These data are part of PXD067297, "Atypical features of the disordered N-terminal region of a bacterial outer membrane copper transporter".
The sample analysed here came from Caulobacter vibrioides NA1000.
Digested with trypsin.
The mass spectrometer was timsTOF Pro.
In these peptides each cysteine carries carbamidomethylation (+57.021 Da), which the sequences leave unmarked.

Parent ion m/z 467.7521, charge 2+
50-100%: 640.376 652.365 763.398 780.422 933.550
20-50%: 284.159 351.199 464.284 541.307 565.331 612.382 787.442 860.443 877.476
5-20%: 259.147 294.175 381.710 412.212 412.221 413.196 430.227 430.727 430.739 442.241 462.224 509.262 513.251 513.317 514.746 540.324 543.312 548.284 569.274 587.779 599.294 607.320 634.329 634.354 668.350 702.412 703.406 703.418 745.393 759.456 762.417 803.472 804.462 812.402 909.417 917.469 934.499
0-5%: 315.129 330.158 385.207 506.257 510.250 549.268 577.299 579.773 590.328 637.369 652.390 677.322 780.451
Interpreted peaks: y3 at 351.20 | y4 at 464.28 | y5 at 565.33 | y6 at 652.37 | y7 at 780.42 | y8 at 877.48 | y6-H2O at 634.35 | y7-H2O at 762.42 | y7-NH3 at 763.40 | y7-H2O²⁺ at 381.71 | y8-NH3 at 860.44 | y8-NH3²⁺ at 430.73 | precursor at 934.50 | int QSTL at 430.23
Match: GPQSTLFGK (99%)
Error: -2.5 ppm; Bonds covered: 6 of 8; Observed mass: 933.490 Da